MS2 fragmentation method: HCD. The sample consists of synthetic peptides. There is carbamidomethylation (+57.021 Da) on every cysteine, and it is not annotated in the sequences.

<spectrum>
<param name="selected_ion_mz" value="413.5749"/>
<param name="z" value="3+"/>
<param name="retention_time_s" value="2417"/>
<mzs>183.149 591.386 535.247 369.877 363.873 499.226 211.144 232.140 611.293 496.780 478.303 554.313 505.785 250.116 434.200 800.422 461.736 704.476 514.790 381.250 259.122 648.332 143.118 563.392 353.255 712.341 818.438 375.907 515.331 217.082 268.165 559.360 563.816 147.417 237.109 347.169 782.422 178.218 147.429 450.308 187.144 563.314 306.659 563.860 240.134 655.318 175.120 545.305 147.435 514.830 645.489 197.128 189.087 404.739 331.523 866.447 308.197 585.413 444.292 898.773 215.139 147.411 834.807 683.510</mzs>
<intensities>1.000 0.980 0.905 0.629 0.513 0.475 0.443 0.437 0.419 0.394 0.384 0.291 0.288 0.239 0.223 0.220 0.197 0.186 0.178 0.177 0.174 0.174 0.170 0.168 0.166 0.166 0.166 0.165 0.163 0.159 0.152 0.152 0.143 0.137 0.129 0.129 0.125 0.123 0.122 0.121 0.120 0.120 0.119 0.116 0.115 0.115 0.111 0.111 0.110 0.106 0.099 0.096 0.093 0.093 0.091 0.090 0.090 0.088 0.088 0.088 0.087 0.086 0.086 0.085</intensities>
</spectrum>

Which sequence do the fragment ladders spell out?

Precursor at m/z 413.5749 and 3+, hence neutral mass 1237.703 Da.

Reading from the C-terminal end, the y series starts at water plus a proton (19.018):
y1 175.120: +156.102 = R
y2 232.140: +57.020 = G
y3 347.169: +115.029 = D
y4 434.200: +87.031 = S
y5 535.247: +101.047 = T
y6 648.332: +113.085 = L/I
y8 818.438: +170.106 = possibly A + V, or G + L/I
The whole peptide (MH+) lies 420.27 above the last y ion, matching a gap that this step does not resolve

b ladder from the N-terminus, baseline proton = 1.007:
b2 211.144: +210.137 = possibly L/I + P
b3 308.197: +97.053 = P
b5 478.303: +170.106 = possibly A + V, or G + L/I
b6 591.386: +113.083 = L/I
b7 704.476: +113.090 = L/I

Between the cleavages of b 308.197 and y 818.438, by the precursor mass: 113.08 = L/I
Between the cleavages of b 478.303 and y 818.438, by the precursor mass: 57.02 = G

From these steps alone: [210.137 Da]PLGLLTSDGR. Leu and Ile weigh the same, so both are written L.

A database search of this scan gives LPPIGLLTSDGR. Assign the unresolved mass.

210.137 Da is LP, whose residues add up to 210.137.
Its calculated mass is 1237.703 Da, and the precursor gives 1237.703.

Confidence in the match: 0.99
Fragment ions:
y1: 175.120
a2: 183.149
internal-LT-CO: 187.144
internal-TS: 189.087
internal-LT-H2O: 197.128
b2: 211.144
internal-LT: 215.139
y2: 232.140
y5-H2O++: 259.122
internal-PIG: 268.165
b3: 308.197
y3: 347.169
internal-PIGL: 381.250
y4: 434.200
a5: 450.308
b5: 478.303
y10-H2O++: 505.785
y10++: 514.790
y5: 535.247
y11-H2O++: 554.313
y11++: 563.314
a6: 563.392
y11++ isotope: 563.816
b6: 591.386
y6: 648.332
b7: 704.476
y8-H2O: 800.422
y8: 818.438